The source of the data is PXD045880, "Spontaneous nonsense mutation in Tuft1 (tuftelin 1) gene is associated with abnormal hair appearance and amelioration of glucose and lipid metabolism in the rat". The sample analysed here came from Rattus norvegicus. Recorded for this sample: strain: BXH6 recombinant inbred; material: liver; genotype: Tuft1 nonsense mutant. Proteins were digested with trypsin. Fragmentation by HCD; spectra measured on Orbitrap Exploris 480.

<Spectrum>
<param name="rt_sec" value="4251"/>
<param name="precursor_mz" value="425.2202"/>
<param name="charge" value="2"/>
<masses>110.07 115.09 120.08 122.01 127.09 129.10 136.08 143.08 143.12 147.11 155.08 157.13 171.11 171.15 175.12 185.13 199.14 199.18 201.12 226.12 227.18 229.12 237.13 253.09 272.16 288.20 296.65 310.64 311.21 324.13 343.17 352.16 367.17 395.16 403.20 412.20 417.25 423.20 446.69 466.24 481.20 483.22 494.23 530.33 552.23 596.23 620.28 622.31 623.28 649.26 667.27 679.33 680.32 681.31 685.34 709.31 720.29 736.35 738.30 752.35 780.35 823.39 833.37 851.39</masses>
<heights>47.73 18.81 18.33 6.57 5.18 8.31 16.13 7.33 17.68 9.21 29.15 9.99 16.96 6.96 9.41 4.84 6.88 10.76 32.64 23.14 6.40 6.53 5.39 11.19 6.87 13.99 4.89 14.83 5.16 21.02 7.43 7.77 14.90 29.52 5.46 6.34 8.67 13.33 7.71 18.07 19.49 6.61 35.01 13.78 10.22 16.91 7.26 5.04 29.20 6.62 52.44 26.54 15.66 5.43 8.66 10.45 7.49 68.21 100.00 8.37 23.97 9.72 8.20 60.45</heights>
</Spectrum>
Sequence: LGC(mmts)LEIR
Probability correct: 0.50
Other possibilities: LGC(mmts)LELR (0.50)
Neutral mass: 848.426 Da
Fragment ions, assuming the first: 143.12 a_2 | 171.11 b_2 | 175.12 y_1 | 288.20 y_2 | 417.25 y_3 | 530.33 y_4 | 679.33 y_5 | 736.35 y_6